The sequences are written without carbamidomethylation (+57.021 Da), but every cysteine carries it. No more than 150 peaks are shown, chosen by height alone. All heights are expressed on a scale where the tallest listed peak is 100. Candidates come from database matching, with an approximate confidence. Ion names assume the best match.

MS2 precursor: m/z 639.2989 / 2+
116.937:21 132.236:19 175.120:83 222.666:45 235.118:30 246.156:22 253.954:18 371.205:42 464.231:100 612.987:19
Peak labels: 175.120 (y1 +R), 246.156 (y2 +A), 464.231 (y4 +SM), 371.205 (b3 +RVD)
Best hit: RVDEQADSMAR, 0.90
Molecular formula: C49H84N18O20S
Theoretical neutral mass: 1276.5830 Da
Backbone bonds with an ion: 4 of 10
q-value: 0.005

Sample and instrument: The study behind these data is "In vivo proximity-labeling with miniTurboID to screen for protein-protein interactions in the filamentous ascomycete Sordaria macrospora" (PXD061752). Sample organism: Sordaria macrospora. Recorded for this sample: material: mycelium, biotin affinity-enriched proteins; medium: Biomalt maize medium. The protein sample was treated with trypsin for digestion. MS instrument: Q Exactive HF. Fragment m/z values are singly charged equivalents where a charge could be assigned, and as recorded otherwise.